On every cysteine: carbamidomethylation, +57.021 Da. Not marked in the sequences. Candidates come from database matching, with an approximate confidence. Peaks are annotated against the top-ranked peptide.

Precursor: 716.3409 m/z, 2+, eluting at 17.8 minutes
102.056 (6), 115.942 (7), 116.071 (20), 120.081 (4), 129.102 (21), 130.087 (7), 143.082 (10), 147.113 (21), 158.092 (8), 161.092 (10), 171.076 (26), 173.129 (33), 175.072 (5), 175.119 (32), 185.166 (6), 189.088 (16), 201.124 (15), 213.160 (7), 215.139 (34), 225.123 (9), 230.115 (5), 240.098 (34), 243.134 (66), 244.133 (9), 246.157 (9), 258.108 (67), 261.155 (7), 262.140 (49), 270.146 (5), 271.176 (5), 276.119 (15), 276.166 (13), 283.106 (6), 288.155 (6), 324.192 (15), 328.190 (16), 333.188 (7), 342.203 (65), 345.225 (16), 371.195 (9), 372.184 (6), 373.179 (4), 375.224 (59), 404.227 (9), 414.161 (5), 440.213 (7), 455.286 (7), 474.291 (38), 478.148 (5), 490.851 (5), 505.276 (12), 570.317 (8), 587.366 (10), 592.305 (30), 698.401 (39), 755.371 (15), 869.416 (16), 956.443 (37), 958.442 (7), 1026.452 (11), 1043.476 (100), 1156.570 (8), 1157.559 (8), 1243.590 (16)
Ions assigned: y1 at 175.12, y2 at 246.16, y3 at 333.19, y4 at 404.23, y5 at 505.28, y6 at 592.31, y7 at 755.37, y8 at 869.42, y9 at 956.44, y10 at 1043.48, y11 at 1156.57, y12 at 1243.59, b2 at 189.09, b3 at 276.12, y1-NH3 at 158.09, y10-NH3 at 1026.45, b2-H2O at 171.08, b3-H2O at 258.11, b4-H2O at 371.20, a2 at 161.09, internal-ASA at 230.12, internal-SIS-H2O at 270.15, internal-SIS at 288.16
Putative peptide: STSISSNYSTASAR
Certainty: confident
Modifications: none; Formula: C57H94N18O25; Mass error: +2.4 ppm; Share of listed intensity explained: 40%; Bonds covered: 12 of 13; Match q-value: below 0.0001; Neutral mass: 1430.667 Da; Stretches of unproven order: S1-T2

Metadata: The digesting enzyme was trypsin. The experiment used HCD for fragmentation.